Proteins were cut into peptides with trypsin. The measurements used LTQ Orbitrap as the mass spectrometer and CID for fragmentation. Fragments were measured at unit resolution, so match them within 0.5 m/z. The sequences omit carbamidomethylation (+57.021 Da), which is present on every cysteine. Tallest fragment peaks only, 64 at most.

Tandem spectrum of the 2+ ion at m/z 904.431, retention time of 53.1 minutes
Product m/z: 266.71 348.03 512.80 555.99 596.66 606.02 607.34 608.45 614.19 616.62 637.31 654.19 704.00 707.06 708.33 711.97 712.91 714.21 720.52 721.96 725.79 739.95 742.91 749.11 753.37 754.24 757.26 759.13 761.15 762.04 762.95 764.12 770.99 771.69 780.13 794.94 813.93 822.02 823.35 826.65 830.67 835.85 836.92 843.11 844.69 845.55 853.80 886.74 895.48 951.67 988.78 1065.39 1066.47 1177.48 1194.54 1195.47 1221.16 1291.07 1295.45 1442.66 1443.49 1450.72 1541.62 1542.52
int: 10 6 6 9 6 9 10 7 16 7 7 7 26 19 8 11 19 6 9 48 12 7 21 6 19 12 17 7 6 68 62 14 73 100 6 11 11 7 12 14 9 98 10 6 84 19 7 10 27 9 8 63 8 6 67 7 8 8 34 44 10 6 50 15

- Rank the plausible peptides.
  TNGEDGVAHAIETFVFT
Reliability: high, 99%

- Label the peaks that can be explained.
  614.19 y5, 704.00 y13++, 853.80 y16++, 1065.39 b11, 1194.54 b12, 1295.45 b13, 1442.66 b14, 721.96 b14++, 1541.62 b15, 348.03 y3-H2O, 637.31 y12-H2O++, 555.99 b6-H2O, 1177.48 b12-NH3, 895.48 precursor-H2O++, 1066.47 b11 isotope, 1195.47 b12 isotope, 1443.49 b14 isotope, 1542.52 b15 isotope

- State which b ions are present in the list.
  b11, b12, b13, b14 and b15.